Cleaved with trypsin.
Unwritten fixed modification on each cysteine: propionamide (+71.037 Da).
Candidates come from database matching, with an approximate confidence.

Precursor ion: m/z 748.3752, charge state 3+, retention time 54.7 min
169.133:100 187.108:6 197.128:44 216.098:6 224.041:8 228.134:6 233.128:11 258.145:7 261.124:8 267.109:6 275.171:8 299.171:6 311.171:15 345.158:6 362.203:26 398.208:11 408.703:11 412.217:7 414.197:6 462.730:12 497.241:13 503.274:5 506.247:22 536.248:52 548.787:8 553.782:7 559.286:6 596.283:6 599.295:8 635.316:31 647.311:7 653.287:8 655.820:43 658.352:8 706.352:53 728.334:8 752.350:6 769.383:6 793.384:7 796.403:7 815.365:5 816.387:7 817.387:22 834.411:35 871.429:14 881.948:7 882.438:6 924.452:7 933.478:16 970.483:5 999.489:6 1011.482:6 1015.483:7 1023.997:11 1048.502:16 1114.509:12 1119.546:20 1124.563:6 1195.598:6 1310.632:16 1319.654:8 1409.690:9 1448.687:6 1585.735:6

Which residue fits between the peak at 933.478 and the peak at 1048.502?
Delta = 115.024; match: aspartate (D) (residue mass 115.027).

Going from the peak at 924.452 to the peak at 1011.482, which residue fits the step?
The difference is 87.030, which corresponds to serine (S), residue mass 87.032.

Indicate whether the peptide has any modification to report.
No, none.

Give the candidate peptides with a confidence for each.
PVNTFVHESLADVQAVCSQK
Match confidence: very strong
Other candidates: none found

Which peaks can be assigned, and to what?
a2	169.133
b2	197.128
int. NT	216.098
int. VQ	228.134
y2-NH3	258.145
int. HE	267.109
y2	275.171
int. VQA	299.171
b3	311.171
int. AVC	345.158
y3	362.203
b7++	398.208
y7-H2O++	408.703
b4	412.217
int. ADVQ	414.197
b8++	462.730
b9-H2O++	497.241
b9++	506.247
y4	536.248
b10-H2O++	553.782
b5	559.286
y5	635.316
b12-NH3++	647.311
b12++	655.820
b6	658.352
y6	706.352
b14++	769.383
y14++	793.384
y7-NH3	817.387
y7	834.411
b8	924.452
y8	933.478
b9	1011.482
y18-NH3++	1015.483
y18++	1023.997
y9	1048.502
y10	1119.546
b10	1124.563
b11	1195.598
b12	1310.632
y12	1319.654
b13	1409.690
y13	1448.687